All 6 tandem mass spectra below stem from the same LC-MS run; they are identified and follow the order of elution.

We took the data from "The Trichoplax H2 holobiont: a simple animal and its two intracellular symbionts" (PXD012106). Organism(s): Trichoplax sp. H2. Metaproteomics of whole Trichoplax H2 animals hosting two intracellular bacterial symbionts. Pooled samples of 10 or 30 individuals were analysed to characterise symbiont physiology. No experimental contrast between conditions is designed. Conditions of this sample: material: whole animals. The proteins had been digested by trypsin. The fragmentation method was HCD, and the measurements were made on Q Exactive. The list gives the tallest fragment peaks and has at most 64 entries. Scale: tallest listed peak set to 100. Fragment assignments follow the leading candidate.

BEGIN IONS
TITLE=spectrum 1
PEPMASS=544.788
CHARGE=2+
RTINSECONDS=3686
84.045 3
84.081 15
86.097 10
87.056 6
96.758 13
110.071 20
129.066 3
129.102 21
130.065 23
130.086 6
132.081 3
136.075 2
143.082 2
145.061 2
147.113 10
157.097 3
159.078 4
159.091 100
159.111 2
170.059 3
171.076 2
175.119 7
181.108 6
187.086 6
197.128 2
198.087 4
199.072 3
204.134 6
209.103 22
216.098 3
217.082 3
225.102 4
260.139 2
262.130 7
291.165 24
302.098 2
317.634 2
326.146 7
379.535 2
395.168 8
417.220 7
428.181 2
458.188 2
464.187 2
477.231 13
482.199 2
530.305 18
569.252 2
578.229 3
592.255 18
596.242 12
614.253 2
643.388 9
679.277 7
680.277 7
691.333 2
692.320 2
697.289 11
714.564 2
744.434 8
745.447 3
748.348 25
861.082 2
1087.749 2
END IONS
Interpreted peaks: 84.045 = imm(E-H2O) | 86.097 = imm(L/I) | 87.056 = imm(N) | 129.066 = b2 | 175.119 = y1 | 198.087 = b3-H2O | 216.098 = b3 | 417.220 = y3 | 428.181 = b5-H2O | 530.305 = y4 | 643.388 = y5 | 744.434 = y6
Suggested sequence: AGSETIIQNR
Confidence: probable, 90%
Not ruled out: none
Mods: none | Precursor neutral mass: 1087.561 Da
Another precursor seems to contribute: HAADSNTWGVDGESGK, charge 3, m/z 544.24; its peaks: 147.113 = y1 | 204.134 = y2 | 209.103 = b2 | 291.165 = y3 | 395.168 = b4 | 477.231 = y5 | 482.199 = b5 | 592.255 = y6 | 596.242 = b6 | 697.289 = b7 | 748.348 = y8

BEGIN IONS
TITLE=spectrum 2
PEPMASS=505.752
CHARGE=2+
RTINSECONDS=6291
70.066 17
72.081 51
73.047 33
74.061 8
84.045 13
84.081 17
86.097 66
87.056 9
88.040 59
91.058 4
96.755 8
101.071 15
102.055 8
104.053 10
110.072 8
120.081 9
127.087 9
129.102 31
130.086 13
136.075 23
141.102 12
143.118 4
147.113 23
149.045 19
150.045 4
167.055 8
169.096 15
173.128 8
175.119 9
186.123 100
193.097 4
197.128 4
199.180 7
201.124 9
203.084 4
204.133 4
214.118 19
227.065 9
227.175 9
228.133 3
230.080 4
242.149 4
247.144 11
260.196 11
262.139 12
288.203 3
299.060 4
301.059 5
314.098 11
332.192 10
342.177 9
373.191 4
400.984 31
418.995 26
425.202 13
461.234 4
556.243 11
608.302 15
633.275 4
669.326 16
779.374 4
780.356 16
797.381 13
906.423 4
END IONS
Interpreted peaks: 72.081 = imm(V) | 84.045 = imm(Q-NH3) | 84.081 = imm(K-NH3) | 86.097 = imm(L/I) | 87.056 = a1 | 88.040 = imm(D) | 101.071 = imm(Q) | 104.053 = imm(M) | 129.102 = y1-H2O | 130.086 = y1-NH3 | 136.075 = imm(Y) | 147.113 = y1 | 186.123 = a2 | 214.118 = b2 | 228.133 = internal VQ | 242.149 = internal QL | 262.139 = y2 | 342.177 = b3 | 373.191 = internal QLM | 425.202 = y3 | 556.243 = y4 | 669.326 = y5 | 779.374 = y6-H2O | 780.356 = y6-NH3 | 797.381 = y6
Suggested sequence: NVQLMYDK
Confidence: confident, 99%
Not ruled out: none
Mods: none | Precursor neutral mass: 1009.489 Da

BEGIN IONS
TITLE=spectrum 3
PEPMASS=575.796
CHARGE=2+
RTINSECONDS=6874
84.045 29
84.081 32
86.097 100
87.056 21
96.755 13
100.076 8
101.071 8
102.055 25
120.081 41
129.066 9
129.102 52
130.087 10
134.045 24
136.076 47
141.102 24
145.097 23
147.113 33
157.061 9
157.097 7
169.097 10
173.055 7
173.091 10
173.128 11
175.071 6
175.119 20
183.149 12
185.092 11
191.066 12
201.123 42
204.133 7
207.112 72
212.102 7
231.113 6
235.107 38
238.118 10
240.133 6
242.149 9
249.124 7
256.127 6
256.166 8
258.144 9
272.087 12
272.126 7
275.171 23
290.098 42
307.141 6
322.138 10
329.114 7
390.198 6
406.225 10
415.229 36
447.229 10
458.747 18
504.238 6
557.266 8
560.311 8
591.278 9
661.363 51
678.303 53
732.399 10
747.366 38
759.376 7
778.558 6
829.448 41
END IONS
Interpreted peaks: 86.097 = imm(L/I) | 87.056 = imm(N) | 120.081 = imm(F) | 175.119 = y1 | 207.112 = a2 | 235.107 = b2 | 238.118 = internal SPA-H2O | 256.127 = internal SPA | 322.138 = b3 | 406.225 = y8-H2O++ | 415.229 = y8++ | 447.229 = y4 | 458.747 = y9++ | 560.311 = y5 | 591.278 = b6 | 661.363 = y6 | 732.399 = y7 | 829.448 = y8
Suggested sequence: SFSPATINTGR
Confidence: confident, 99%
Not ruled out: none
Mods: none | Precursor neutral mass: 1149.577 Da

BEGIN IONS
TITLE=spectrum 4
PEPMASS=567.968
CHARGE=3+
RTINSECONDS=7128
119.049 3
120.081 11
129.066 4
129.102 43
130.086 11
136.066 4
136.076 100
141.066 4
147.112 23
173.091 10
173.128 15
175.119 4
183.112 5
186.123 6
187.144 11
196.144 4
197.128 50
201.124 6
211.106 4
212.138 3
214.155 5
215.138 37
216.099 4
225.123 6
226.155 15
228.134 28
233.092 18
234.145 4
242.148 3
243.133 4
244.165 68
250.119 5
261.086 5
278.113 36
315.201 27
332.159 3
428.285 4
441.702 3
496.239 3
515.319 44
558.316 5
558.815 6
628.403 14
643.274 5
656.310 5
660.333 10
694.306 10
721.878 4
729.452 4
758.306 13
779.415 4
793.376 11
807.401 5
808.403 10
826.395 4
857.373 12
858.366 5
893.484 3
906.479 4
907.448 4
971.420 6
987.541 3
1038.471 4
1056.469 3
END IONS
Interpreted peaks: 129.102 = y1-H2O | 130.086 = y1-NH3 | 147.112 = y1 | 215.138 = a2 | 225.123 = b2-H2O | 226.155 = y2-H2O | 243.133 = b2 | 244.165 = y2 | 315.201 = y3 | 428.285 = y4 | 515.319 = y5 | 558.316 = y10++ | 558.815 = y10++ M+1 | 628.403 = y6 | 721.878 = y13-NH3++ | 729.452 = y7 | 826.395 = b7-H2O | 987.541 = y9 | 1056.469 = b9-H2O
Suggested sequence: ELENTKEETISIAPK
Confidence: confident, 99%
Not ruled out: none
Mods: none | Precursor neutral mass: 1700.882 Da

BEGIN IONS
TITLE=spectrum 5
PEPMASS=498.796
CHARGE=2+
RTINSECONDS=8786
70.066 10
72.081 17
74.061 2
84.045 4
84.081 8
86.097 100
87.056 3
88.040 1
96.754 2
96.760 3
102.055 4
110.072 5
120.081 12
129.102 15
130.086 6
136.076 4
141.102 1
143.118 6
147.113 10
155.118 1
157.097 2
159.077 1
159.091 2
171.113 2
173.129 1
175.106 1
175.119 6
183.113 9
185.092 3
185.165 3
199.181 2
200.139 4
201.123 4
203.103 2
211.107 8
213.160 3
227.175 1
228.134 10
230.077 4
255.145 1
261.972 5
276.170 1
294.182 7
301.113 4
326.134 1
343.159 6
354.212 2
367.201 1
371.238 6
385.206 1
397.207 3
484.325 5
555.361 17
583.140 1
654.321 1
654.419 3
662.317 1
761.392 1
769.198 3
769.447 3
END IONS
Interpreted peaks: 70.066 = imm(P) | 72.081 = imm(V) | 86.097 = imm(L/I) | 87.056 = imm(N) | 88.040 = imm(D) | 143.118 = internal VA-CO | 171.113 = internal VA | 175.119 = y1 | 200.139 = a2 | 211.107 = b2-NH3 | 228.134 = b2 | 230.077 = internal ND | 326.134 = b3-NH3 | 343.159 = b3 | 354.212 = y3-NH3 | 371.238 = y3 | 484.325 = y4 | 555.361 = y5 | 654.419 = y6 | 769.447 = y7
Suggested sequence: LNDVAIPVR
Confidence: confident, 99%
Not ruled out: none
Mods: none | Precursor neutral mass: 995.577 Da

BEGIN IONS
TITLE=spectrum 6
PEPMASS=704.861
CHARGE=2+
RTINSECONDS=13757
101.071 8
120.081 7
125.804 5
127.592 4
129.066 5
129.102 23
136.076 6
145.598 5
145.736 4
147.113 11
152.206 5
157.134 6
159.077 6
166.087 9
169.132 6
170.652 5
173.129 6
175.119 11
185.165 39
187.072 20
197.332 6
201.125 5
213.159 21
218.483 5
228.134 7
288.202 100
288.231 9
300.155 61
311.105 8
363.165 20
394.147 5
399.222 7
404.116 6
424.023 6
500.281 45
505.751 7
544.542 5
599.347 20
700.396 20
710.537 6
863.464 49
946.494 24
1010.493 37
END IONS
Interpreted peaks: 136.076 = imm(Y) | 159.077 = a2 | 173.129 = internal TV-CO | 175.119 = y1 | 185.165 = internal LV-CO | 187.072 = b2 | 201.125 = internal TV | 213.159 = internal LV | 288.202 = y2 | 300.155 = b3 | 311.105 = internal M(ox)Y | 399.222 = b4 | 500.281 = y4 | 505.751 = y8++ | 599.347 = y5 | 700.396 = y6 | 863.464 = y7 | 946.494 = y8-CH4SO | 1010.493 = y8
Suggested sequence: GELVM(ox)YTVPDLR
Confidence: confident, 99%
Not ruled out: none
Mods: oxidation on M5 | Precursor neutral mass: 1407.707 Da